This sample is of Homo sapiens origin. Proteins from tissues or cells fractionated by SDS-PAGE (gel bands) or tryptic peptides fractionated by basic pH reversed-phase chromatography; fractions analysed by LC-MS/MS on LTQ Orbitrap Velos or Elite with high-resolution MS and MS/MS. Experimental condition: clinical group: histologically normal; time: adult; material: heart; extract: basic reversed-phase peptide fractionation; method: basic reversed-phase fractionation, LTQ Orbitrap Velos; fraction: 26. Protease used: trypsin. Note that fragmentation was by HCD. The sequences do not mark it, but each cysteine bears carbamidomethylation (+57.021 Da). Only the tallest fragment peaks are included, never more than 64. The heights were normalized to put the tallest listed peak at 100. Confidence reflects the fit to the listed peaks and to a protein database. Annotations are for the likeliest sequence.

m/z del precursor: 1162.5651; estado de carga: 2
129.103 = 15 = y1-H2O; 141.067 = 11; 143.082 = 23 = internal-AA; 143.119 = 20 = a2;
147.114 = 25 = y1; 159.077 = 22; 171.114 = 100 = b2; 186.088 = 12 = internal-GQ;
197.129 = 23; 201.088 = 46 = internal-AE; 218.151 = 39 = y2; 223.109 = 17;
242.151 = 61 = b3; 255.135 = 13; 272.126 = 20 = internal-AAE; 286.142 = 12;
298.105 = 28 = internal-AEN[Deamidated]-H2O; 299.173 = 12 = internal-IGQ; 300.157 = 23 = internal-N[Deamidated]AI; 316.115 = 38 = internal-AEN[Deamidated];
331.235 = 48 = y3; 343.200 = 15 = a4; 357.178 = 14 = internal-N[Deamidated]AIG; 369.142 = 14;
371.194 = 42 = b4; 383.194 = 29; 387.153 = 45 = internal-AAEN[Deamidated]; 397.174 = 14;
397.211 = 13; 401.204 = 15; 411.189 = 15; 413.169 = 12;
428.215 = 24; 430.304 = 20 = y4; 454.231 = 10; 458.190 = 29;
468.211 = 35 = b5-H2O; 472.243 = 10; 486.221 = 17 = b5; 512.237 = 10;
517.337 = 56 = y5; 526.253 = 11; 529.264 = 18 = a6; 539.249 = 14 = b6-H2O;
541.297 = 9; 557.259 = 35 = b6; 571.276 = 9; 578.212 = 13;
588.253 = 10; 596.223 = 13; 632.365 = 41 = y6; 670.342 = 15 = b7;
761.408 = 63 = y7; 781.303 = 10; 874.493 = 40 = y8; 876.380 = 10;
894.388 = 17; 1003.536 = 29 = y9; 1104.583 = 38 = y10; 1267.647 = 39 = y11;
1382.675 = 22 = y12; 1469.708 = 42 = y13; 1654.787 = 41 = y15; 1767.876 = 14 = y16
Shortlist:
1. VAAEN[Deamidated]AIGQSDYTEIEDSVLAK, probability 99%
PTMs: deamidation on N5
Chemical formula: C99H158N24O40
Theoretical neutral mass: 2323.1067 Da
Taxon: Homo sapiens
Measured neutral mass: 2323.116 Da
Order not fixed by the main ion series: V1-A2, G8-Q9